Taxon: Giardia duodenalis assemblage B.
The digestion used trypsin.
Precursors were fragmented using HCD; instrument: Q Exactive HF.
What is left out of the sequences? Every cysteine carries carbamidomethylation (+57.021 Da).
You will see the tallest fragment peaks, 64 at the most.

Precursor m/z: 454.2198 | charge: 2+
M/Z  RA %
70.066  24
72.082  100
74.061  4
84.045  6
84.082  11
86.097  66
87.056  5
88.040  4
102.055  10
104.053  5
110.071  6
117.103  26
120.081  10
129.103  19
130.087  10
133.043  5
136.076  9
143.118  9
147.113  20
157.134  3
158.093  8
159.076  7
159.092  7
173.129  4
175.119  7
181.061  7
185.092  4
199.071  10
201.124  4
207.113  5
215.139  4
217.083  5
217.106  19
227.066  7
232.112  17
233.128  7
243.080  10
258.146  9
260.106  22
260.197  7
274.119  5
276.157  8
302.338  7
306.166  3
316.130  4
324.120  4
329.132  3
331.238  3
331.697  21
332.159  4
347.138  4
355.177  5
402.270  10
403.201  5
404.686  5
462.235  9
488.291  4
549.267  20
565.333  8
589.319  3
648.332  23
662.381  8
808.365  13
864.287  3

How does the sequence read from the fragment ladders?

The precursor, m/z 454.2198 with charge state 2+, has neutral mass 906.425 Da.

The y ladder begins at 19.018 (water plus a proton) and is read from the C-terminus:
y1 147.113: +128.095 = K
y2 276.157: +129.044 = E
y3 462.235: +186.078 = W
y4 549.267: +87.032 = S
y5 648.332: +99.065 = V
y6 808.365: +160.033 = C(+57.02)
Delta (MH+ - last y): 99.07 = V

The matched peptide reads VCVSWEK and has a calculated mass of 906.427 Da.

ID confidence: 99%
Annotation: 147.11 = y1 +K, 276.16 = y2 +E, 462.24 = y3 +W, 549.27 = y4 +S, 648.33 = y5 +V, 808.37 = y6 +C, 404.69 = y6++, 260.11 = b2 +VC, 129.10 = y1-H2O, 130.09 = y1-NH3, 258.15 = y2-H2O, 232.11 = a2, 347.14 = internal CVS, 72.08 = immonium V, 84.05 = immonium E-H2O, 84.08 = immonium K-NH3, 102.06 = immonium E, 133.04 = immonium C(cam), 159.09 = immonium W